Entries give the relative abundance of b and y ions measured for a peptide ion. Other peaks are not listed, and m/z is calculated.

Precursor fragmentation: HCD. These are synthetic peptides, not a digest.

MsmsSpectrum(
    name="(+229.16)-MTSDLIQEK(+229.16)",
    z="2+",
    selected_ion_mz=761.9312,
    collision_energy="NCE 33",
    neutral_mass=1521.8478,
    mass_to_charge=[361.211, 376.276, 462.258, 505.318, 549.290, 633.377, 664.317, 746.461, 777.401, 859.545, 890.485, 974.572, 1018.544, 1061.604, 1147.587, 1162.652],
    relInt=[62, 76, 26, 39, 12, 56, 100, 27, 46, 45, 34, 7, 16, 12, 15, 20],
    label=["b1+", "y1+", "b2+", "y2+", "b3+", "y3+", "b4+", "y4+", "b5+", "y5+", "b6+", "y6+", "b7+", "y7+", "b8+", "y8+"]
)

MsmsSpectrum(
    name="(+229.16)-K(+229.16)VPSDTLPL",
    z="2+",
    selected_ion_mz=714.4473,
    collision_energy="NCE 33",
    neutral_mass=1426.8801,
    mass_to_charge=[229.155, 342.239, 435.794, 493.308, 543.832, 587.428, 600.374, 648.900, 686.497, 985.608, 1086.656, 1199.740],
    relInt=[84, 3, 1, 52, 69, 7, 100, 6, 12, 7, 12, 25],
    label=["y2+", "y3+", "b4++", "b5++", "b6++", "b1+", "b7++", "b8++", "b2+", "b5+", "b6+", "b7+"]
)

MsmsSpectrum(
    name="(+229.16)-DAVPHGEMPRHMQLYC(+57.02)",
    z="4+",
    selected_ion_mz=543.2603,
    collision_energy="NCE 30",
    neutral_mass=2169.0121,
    mass_to_charge=[179.048, 342.112, 345.197, 375.211, 403.722, 416.234, 468.243, 486.249, 515.303, 529.929, 533.763, 572.615, 610.310, 612.355, 660.340, 664.664, 728.870, 749.414, 794.390, 858.419, 914.961],
    relInt=[48, 13, 5, 7, 3, 3, 7, 5, 14, 10, 4, 100, 37, 2, 2, 4, 4, 1, 6, 9, 3],
    label=["y1+", "y2+", "b1+", "b5++", "b6++", "b2+", "b7++", "b11+++", "b3+", "b12+++", "b8++", "b13+++", "b14+++", "b4+", "b10++", "b15+++", "b11++", "b5+", "b12++", "b13++", "b14++"]
)

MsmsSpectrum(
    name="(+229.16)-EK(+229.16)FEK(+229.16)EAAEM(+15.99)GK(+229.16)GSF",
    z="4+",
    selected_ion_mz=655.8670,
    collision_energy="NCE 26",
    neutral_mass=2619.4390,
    mass_to_charge=[166.086, 253.118, 358.739, 359.213, 362.713, 432.273, 436.231, 450.618, 493.632, 496.794, 500.752, 517.311, 540.990, 584.005, 633.016, 667.398, 724.419, 739.945, 754.752, 771.109, 775.463, 810.982, 871.455, 875.503, 952.995],
    relInt=[14, 4, 11, 5, 6, 5, 12, 9, 41, 20, 6, 25, 42, 100, 62, 6, 27, 5, 9, 5, 5, 13, 9, 10, 4],
    label=["y1+", "y2+", "b2++", "b1+", "y5++", "b3++", "y6++", "b5+++", "b6+++", "b4++", "y7++", "b7+++", "b8+++", "b9+++", "b10+++", "y4+", "y5+", "b6++", "y14+++", "b12+++", "b7++", "b8++", "y6+", "b9++", "y13++"]
)

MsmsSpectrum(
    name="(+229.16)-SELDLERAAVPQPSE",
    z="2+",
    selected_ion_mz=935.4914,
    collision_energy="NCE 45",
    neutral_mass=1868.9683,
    mass_to_charge=[148.060, 235.092, 317.202, 332.145, 446.245, 460.204, 536.795, 557.257, 559.329, 572.314, 607.833, 657.367, 674.356, 705.893, 787.440, 916.482, 954.500, 1072.584, 1143.621, 1196.627, 1214.658],
    relInt=[9, 64, 32, 79, 52, 1, 21, 5, 17, 9, 10, 3, 100, 2, 25, 19, 5, 3, 2, 6, 2],
    label=["y1+", "y2+", "b1+", "y3+", "b2+", "y4+", "b7++", "y5+", "b3+", "b8++", "b9++", "b10++", "b4+", "b11++", "b5+", "b6+", "y9+", "b7+", "b8+", "y11+", "b9+"]
)

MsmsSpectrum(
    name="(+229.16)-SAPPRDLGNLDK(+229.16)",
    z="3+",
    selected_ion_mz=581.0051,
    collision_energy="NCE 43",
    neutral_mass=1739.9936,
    mass_to_charge=[317.202, 369.727, 376.276, 388.239, 427.240, 485.292, 491.303, 512.293, 569.314, 580.335, 604.387, 625.856, 628.862, 677.388, 683.370, 712.907, 718.430, 738.446, 775.451, 853.473, 888.535, 1003.562, 1137.621],
    relInt=[38, 8, 75, 100, 17, 9, 26, 2, 7, 2, 10, 2, 2, 8, 19, 3, 5, 1, 12, 1, 4, 4, 3],
    label=["b1+", "b5++", "y1+", "b2+", "b6++", "b3+", "y2+", "b8++", "b9++", "y8++", "y3+", "b10++", "y9++", "y10++", "b11++", "y11++", "y4+", "b5+", "y5+", "b6+", "y6+", "y7+", "b9+"]
)